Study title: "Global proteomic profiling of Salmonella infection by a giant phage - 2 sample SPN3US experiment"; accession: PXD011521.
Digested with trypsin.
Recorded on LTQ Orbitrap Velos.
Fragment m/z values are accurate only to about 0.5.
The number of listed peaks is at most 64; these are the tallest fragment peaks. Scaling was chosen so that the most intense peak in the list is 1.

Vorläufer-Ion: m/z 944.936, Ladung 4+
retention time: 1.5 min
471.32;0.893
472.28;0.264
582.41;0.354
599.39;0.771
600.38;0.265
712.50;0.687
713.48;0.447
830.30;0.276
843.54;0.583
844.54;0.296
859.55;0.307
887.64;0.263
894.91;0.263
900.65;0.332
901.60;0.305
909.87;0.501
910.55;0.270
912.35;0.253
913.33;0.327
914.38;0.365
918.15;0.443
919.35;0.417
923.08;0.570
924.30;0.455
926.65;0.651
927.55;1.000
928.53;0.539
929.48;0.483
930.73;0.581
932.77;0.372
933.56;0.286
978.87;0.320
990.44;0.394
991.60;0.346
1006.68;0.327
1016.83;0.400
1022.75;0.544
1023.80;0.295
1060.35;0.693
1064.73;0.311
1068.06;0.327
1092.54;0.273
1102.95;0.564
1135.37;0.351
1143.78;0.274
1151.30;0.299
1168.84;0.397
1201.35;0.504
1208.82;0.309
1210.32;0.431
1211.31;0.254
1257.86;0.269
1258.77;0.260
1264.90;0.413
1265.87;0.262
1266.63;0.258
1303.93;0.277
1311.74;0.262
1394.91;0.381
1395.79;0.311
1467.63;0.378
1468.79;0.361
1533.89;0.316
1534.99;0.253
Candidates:
1. YSMPVPMM[+15.9949]NIIN[+0.9840]GGEHADNNVDIQEFMIQPVGAK (40%)
2. YSMPVPM[+15.9949]MN[+0.9840]IINGGEHADNNVDIQEFMIQPVGAK (10%)
3. YSMPVPMM[+15.9949]N[+0.9840]IINGGEHADNNVDIQEFMIQPVGAK (10%)
4. YSM[+15.9949]PVPMMN[+0.9840]IINGGEHADNNVDIQEFMIQPVGAK (10%)
The doubt is over which residue is modified.
Interpreted peaks (best match):
471.32;0.893 "y(5)"
472.28;0.264 "y(5) isotope"
582.41;0.354 "n/a"
599.39;0.771 "y(6)"
600.38;0.265 "y(6) isotope"
712.50;0.687 "y(7)"
713.48;0.447 "n/a"
830.30;0.276 "n/a"
843.54;0.583 "y(8)"
844.54;0.296 "y(8) isotope"
859.55;0.307 "n/a"
887.64;0.263 "n/a"
894.91;0.263 "b(16)++"
900.65;0.332 "n/a"
901.60;0.305 "n/a"
909.87;0.501 "n/a"
910.55;0.270 "n/a"
912.35;0.253 "n/a"
913.33;0.327 "n/a"
914.38;0.365 "n/a"
918.15;0.443 "n/a"
919.35;0.417 "n/a"
923.08;0.570 "n/a"
924.30;0.455 "n/a"
926.65;0.651 "n/a"
927.55;1.000 "n/a"
928.53;0.539 "n/a"
929.48;0.483 "n/a"
930.73;0.581 "b(17)++"
932.77;0.372 "n/a"
933.56;0.286 "n/a"
978.87;0.320 "n/a"
990.44;0.394 "y(9)"
991.60;0.346 "n/a"
1006.68;0.327 "n/a"
1016.83;0.400 "n/a"
1022.75;0.544 "n/a"
1023.80;0.295 "n/a"
1060.35;0.693 "n/a"
1064.73;0.311 "n/a"
1068.06;0.327 "n/a"
1092.54;0.273 "n/a"
1102.95;0.564 "n/a"
1135.37;0.351 "n/a"
1143.78;0.274 "n/a"
1151.30;0.299 "b(21)++"
1168.84;0.397 "n/a"
1201.35;0.504 "n/a"
1208.82;0.309 "n/a"
1210.32;0.431 "n/a"
1211.31;0.254 "n/a"
1257.86;0.269 "n/a"
1258.77;0.260 "n/a"
1264.90;0.413 "n/a"
1265.87;0.262 "n/a"
1266.63;0.258 "n/a"
1303.93;0.277 "n/a"
1311.74;0.262 "n/a"
1394.91;0.381 "n/a"
1395.79;0.311 "n/a"
1467.63;0.378 "b(26)++"
1468.79;0.361 "n/a"
1533.89;0.316 "n/a"
1534.99;0.253 "n/a"